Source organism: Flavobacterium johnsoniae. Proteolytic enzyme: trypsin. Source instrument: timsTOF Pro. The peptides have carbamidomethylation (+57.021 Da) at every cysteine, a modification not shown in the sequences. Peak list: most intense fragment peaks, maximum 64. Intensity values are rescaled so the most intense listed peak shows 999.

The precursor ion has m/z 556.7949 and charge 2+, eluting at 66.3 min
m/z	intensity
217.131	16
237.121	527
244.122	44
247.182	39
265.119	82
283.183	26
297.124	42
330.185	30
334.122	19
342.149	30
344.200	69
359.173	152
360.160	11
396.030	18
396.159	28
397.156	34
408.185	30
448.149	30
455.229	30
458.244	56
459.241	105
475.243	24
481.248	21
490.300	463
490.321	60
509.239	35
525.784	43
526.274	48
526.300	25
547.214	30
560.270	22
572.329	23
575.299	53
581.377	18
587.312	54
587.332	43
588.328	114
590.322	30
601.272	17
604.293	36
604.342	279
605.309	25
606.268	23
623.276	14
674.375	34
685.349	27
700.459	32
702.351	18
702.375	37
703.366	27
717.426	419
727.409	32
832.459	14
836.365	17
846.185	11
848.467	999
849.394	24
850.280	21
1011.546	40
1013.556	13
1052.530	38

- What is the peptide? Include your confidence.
  TYMINPFVK
Conf.: 0.99
Close rivals: n/a

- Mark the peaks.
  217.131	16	unassigned
237.121	527	a2
244.122	44	unassigned
247.182	39	unassigned
265.119	82	b2
283.183	26	unassigned
297.124	42	unassigned
330.185	30	unassigned
334.122	19	unassigned
342.149	30	unassigned
344.200	69	unassigned
359.173	152	int. MIN
360.160	11	unassigned
396.030	18	unassigned
396.159	28	b3
397.156	34	unassigned
408.185	30	unassigned
448.149	30	unassigned
455.229	30	unassigned
458.244	56	unassigned
459.241	105	unassigned
475.243	24	unassigned
481.248	21	a4
490.300	463	y4
490.321	60	unassigned
509.239	35	b4
525.784	43	unassigned
526.274	48	unassigned
526.300	25	unassigned
547.214	30	unassigned
560.270	22	unassigned
572.329	23	unassigned
575.299	53	unassigned
581.377	18	unassigned
587.312	54	y5-17
587.332	43	unassigned
588.328	114	unassigned
590.322	30	unassigned
601.272	17	unassigned
604.293	36	unassigned
604.342	279	y5
605.309	25	unassigned
606.268	23	unassigned
623.276	14	b5
674.375	34	unassigned
685.349	27	unassigned
700.459	32	unassigned
702.351	18	unassigned
702.375	37	unassigned
703.366	27	unassigned
717.426	419	y6
727.409	32	unassigned
832.459	14	unassigned
836.365	17	unassigned
846.185	11	unassigned
848.467	999	y7
849.394	24	b7-18
850.280	21	unassigned
1011.546	40	unassigned
1013.556	13	unassigned
1052.530	38	unassigned

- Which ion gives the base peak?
  The signal at m/z 848.467 corresponds to y7, namely the last 7 residues (MINPFVK), charge 1+.

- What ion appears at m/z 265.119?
  m/z 265.119 is assigned as b2, that is, the first 2 residues (TY), charge 1+.

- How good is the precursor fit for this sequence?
  Using the theoretical m/z of 556.7941, one obtains an error of +1.5 ppm.

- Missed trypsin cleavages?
  Count: 0.